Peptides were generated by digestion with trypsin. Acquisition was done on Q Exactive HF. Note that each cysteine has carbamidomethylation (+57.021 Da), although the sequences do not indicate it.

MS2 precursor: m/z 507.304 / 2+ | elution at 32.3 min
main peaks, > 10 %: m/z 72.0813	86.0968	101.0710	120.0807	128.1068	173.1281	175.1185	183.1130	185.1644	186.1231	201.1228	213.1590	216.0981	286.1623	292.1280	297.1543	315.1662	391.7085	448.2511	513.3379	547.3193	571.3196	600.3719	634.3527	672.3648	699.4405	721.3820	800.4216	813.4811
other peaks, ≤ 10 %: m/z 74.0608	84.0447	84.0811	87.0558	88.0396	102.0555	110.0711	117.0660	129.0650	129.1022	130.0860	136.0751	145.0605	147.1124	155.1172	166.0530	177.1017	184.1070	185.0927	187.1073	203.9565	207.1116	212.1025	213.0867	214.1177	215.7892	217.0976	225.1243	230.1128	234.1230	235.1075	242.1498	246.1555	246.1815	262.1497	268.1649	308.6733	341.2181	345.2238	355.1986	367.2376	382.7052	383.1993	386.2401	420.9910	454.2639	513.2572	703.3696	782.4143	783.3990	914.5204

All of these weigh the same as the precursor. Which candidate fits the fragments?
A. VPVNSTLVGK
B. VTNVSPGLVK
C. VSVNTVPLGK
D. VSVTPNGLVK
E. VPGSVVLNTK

Answer: B, VTNVSPGLVK.

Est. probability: 99%
Fragment ions:
72.0813,Imm-V
74.0608,Imm-T
84.0811,Imm-K-NH3
86.0968,Imm-L/I
87.0558,Imm-N
129.1022,y1-H2O
130.0860,y1-NH3
147.1124,y1
173.1281,a2
183.1130,b2-H2O
201.1228,b2
246.1815,y2
268.1649,int. PGL
297.1543,b3-H2O
315.1662,b3
341.2181,y7-H2O²⁺
355.1986,int. SPGL
513.3379,y5
600.3719,y6
699.4405,y7
813.4811,y8
914.5204,y9
Another precursor seems to contribute: VLQTPEVAR [z=2] - y1 175.1185, b2 213.1590, y2 246.1555, y3 345.2238, y5 571.3196, y6 672.3648, y7 800.4216